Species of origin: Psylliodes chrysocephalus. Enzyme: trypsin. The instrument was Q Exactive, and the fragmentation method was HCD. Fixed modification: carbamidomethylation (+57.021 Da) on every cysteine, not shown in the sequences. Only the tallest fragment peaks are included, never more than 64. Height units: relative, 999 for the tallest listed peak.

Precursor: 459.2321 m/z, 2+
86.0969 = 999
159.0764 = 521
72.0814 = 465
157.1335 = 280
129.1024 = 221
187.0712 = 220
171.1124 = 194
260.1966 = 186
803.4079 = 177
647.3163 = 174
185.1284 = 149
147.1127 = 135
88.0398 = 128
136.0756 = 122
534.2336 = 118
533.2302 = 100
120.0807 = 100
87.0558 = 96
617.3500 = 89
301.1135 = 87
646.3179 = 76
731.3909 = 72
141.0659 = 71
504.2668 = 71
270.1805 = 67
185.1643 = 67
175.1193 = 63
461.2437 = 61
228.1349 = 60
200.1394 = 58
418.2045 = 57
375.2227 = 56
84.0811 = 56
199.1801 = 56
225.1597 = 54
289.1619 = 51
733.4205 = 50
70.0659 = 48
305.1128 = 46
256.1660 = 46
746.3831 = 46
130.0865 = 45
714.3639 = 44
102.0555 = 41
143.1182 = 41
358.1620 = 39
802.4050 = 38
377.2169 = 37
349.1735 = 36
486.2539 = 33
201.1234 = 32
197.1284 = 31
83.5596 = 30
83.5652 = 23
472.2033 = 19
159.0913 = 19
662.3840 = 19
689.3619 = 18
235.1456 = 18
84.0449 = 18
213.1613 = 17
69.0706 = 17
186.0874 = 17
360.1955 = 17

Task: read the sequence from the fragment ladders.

The precursor has m/z 459.2321 and charge 2+, which gives a neutral mass of 916.450 Da.

Here is the y series, read from the C-terminus and starting from water plus a proton (19.018):
y1 147.1127: +128.0949 = K
y2 260.1966: +113.0839 = L/I
y3 375.2227: +115.0261 = D
y4 504.2668: +129.0441 = E
y5 617.3500: +113.0832 = L/I
y6 731.3909: +114.0409 = N
Beyond the last y ion, up to the whole peptide (MH+): 186.07 = possibly W, or A + D, or E + G

Take a proton (1.007) as the start and read the b series from the N-terminus:
b ion 187.0712: +186.0639 = possibly W, or A + D, or E + G
b ion 301.1135: +114.0423 = N

Combined: <186.0639>NLEDLK. These steps give only the mass of each gap. Mass does not tell L from I, so L stands for either.

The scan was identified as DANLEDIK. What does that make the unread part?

- DA: calculated 186.064, observed 186.0639
Calculated mass 916.450 Da; observed 916.450 Da.

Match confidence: 99%
Annotated peaks:
mz,ion
84.0449,imm E-H2O
84.0811,imm K-NH3
86.0969,imm L/I
87.0558,imm N
88.0398,a1+
102.0555,imm E
129.1024,y1-H2O+
130.0865,y1-NH3+
147.1127,y1+
159.0764,a2+
186.0874,internal AN
187.0712,b2+
200.1394,internal NL-CO
228.1349,internal NL
260.1966,y2+
301.1135,b3+
358.1620,internal LED
375.2227,y3+
472.2033,internal NLED
486.2539,y4-H2O+
504.2668,y4+
617.3500,y5+
714.3639,y6-NH3+
731.3909,y6+